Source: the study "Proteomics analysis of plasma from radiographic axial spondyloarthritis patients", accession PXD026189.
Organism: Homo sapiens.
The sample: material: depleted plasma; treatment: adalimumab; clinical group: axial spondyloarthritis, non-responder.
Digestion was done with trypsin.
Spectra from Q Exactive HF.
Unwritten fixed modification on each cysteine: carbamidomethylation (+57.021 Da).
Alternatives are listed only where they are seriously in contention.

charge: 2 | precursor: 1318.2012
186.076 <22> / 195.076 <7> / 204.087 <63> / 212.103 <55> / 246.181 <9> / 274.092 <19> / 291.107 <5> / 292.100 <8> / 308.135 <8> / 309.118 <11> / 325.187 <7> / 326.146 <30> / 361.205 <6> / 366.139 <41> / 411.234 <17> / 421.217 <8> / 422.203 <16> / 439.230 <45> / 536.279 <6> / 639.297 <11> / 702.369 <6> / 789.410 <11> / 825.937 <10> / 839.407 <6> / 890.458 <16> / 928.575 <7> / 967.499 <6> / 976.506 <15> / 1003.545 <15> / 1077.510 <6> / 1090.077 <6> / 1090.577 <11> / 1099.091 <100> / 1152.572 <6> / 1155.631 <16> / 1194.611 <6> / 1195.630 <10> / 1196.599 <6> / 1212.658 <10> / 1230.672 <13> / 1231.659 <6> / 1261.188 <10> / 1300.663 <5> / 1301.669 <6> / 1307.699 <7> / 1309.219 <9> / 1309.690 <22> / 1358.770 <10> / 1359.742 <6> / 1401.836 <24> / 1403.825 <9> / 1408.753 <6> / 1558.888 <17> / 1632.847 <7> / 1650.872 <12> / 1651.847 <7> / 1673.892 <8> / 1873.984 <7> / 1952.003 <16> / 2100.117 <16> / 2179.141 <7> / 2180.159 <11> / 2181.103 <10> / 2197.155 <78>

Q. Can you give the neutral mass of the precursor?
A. M = (m/z − 1.00728) × 2 = 2634.388 Da.

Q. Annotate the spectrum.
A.
| m/z | ion |
|---|---|
| 246.181 | y2 |
| 361.205 | y3 |
| 702.369 | y6 |
| 789.410 | y7 |
| 890.458 | y8 |
| 1003.545 | y9 |
| 1230.672 | y11 |
| 1358.770 | y12 |
| 1558.888 | y14 |
| 1673.892 | y15 |
| 2100.117 | y19 |
| 2197.155 | y20 |
| 1099.091 | y20^2 |
| 1155.631 | y21^2 |
| 1212.658 | y22^2 |
| 1261.188 | y23^2 |
| 212.103 | b2 |
| 326.146 | b3 |
| 439.230 | b4 |
| 536.279 | b5 |
| 1077.510 | b10 |
| 1632.847 | b15 |
| 967.499 | b18^2 |
| 1195.630 | b22^2 |
| 2179.141 | y20-H2O |
| 2180.159 | y20-NH3 |
| 1090.077 | y20-H2O^2 |
| 1090.577 | y20-NH3^2 |
| 195.076 | b2-NH3 |
| 308.135 | b3-H2O |
| 309.118 | b3-NH3 |
| 421.217 | b4-H2O |
| 422.203 | b4-NH3 |
| 411.234 | a4 |
| 1309.219 | p-H2O^2 |
| 1309.690 | p-NH3^2 |
| 325.187 | int(PNL) |
| 639.297 | int(PPETVD) |

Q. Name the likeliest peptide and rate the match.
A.
  NPNLPPETVDSLKNILTSNNIDVK	0.99

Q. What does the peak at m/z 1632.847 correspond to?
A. m/z 1632.847 represents b15, namely the first 15 residues (NPNLPPETVDSLKNI), charge 1+.

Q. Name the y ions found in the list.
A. y2, y3, y6, y7, y8, y9, y11, y12, y14, y15, y19, y20, y21, y22 and y23.

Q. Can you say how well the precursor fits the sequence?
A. +0.5 ppm, based on a calculated m/z of 1318.2005.